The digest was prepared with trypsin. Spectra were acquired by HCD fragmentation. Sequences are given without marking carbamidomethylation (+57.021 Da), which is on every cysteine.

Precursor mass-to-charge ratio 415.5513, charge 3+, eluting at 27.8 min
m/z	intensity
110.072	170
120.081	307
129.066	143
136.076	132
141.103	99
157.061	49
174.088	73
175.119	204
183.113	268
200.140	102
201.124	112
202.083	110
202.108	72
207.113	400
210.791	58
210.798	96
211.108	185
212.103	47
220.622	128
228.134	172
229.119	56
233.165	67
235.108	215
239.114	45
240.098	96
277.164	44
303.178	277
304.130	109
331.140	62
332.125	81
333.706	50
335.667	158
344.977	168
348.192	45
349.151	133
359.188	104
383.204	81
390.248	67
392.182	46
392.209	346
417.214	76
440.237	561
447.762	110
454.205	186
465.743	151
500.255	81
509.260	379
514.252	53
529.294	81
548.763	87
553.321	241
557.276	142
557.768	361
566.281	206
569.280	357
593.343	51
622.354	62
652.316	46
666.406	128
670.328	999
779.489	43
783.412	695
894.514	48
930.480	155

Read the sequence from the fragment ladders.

Precursor m/z 415.5513, charge 3+, neutral mass 1243.632 Da.

From a start of water plus a proton (19.018), the y ions read from the C-terminal end:
y1 175.119: +156.101 = R
y2 303.178: +128.059 = Q
y3 440.237: +137.059 = H
y4 569.280: +129.043 = E
y5 670.328: +101.048 = T
y6 783.412: +113.084 = L/I
y7 930.480: +147.068 = F
From the last y ion to the whole peptide (MH+): 314.16 = a gap that could be K + W

So far the sequence reads [314.16]FLTEHQR, with masses in place of the unread parts. Mass does not tell L from I, so L stands for either.

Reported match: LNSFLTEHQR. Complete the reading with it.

LNS weighs 314.159, for the gap of 314.16.
Total: 1243.631 Da calculated, 1243.632 Da from the precursor.

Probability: 99%
Marked peaks: 110.072 immonium H, 120.081 immonium F, 174.088 int. NS-CO, 175.119 y1, 200.140 a2, 202.083 int. NS, 207.113 int. SF-CO, 211.108 b2-NH3, 220.622 y3 2+, 228.134 b2, 235.108 int. SF, 303.178 y2, 331.140 int. NSF-H2O, 335.667 y5 2+, 348.192 int. SFL, 349.151 int. NSF, 383.204 y6-H2O 2+, 392.209 y6 2+, 440.237 y3, 465.743 y7 2+, 500.255 y8-H2O 2+, 509.260 y8 2+, 557.276 y9-H2O 2+, 557.768 y9-NH3 2+, 566.281 y9 2+, 569.280 y4, 652.316 y5-H2O, 670.328 y5, 783.412 y6, 930.480 y7